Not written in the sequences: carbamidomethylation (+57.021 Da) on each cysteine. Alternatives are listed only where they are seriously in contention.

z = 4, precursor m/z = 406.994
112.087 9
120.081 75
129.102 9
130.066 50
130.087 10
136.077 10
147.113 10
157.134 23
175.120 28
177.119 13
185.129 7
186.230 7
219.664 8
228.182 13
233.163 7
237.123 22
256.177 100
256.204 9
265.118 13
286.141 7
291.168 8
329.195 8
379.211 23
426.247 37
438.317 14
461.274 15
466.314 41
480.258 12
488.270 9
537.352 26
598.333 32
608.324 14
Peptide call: RVPIALTYIHGIGSK
Conf.: high
Other possibilities: n/a
Molecular formula: C75H125N21O19; Share of listed intensity explained: 58%; Backbone bonds with an ion: 9 of 14; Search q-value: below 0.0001; Protein match: Small ribosomal subunit protein uS13 (rpsM, A1B050); Protein positions: 14-28; Order not shown by the fragments: R1-V2, T7-I9, G11-I12, G13-S14
Fragment annotation: imm. R-NH3 112.087, y1-H2O+ 129.102, y1-NH3+ 130.087, imm. Y 136.077, y1+ 147.113, int IA-CO 157.134, b3++ 177.119, int IA 185.129, a2+ 228.182, int TY-CO 237.123, b2+ 256.177, int TY 265.118, y3+ 291.168, a4+ 438.317, y5+ 461.274, b4+ 466.314, y9++ 488.270, b5+ 537.352, y6+ 598.333

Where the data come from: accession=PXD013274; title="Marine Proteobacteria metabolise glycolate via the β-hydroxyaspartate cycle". Material from Paracoccus denitrificans PD1222 was analysed. Enzyme: trypsin. Instrument for these spectra: Q Exactive.